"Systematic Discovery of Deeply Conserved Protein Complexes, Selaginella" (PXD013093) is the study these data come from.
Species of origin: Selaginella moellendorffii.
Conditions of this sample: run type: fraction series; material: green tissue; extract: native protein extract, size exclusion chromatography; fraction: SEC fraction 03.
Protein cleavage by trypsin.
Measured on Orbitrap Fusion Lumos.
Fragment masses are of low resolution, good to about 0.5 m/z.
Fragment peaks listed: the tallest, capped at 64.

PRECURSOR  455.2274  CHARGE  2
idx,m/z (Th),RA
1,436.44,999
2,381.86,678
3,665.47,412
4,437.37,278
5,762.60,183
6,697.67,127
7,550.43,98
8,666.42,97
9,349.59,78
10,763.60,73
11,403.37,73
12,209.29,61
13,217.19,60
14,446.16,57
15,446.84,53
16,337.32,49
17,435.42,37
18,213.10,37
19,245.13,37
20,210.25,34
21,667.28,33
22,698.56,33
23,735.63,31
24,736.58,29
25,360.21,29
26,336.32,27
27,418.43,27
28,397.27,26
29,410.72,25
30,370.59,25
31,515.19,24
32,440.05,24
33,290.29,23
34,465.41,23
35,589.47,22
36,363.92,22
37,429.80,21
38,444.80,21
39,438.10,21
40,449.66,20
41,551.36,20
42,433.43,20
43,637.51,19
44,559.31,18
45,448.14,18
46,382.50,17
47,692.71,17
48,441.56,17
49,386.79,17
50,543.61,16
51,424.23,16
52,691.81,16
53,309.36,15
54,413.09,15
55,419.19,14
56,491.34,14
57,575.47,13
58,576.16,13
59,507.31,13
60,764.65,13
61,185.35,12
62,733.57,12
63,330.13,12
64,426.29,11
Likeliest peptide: FPDFLDR [99%]
PTMs: none | Monoisotopic mass: 908.4392 Da | Mass error: +1.1 ppm | Intensity explained: 41% | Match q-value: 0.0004 | Observed mass: 908.440 Da
Identified fragments: {"y_6²⁺": 381.86, "y_5": 665.47, "y_6": 762.60, "y_4": 550.43, "y_5 isotope": 666.42, "y_6 isotope": 763.60, "y_3": 403.37, "a_2": 217.19, "b_2": 245.13, "b_6": 735.63, "b_3": 360.21, "y_2": 290.29, "y_4 isotope": 551.36}